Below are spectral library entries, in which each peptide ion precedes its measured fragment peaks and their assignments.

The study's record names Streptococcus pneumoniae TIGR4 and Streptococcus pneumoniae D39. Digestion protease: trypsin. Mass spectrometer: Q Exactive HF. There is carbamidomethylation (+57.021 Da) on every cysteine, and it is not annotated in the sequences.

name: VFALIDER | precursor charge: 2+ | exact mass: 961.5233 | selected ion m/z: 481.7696
  Peak m/z  rel. int.      label
================================
    716.39        306         y6
    645.35        160         y5
    532.28        121         y4
    470.31         87
    419.18         91         y3
    410.85         86
    363.19         98
    318.18        147         b3
    305.17        116
    304.16        660         y2
    248.16        249
    247.14        268         b2
    219.15        593         a2
    217.13         83
    175.12        180         y1
    157.10        153
    147.11        139
    138.96         74
    129.10        134
    120.08        999     imm. F
    110.07        120
     86.10        540   imm. L/I
     84.08         88
     72.08        914     imm. V
     70.09        209
END
Match confidence: 0.99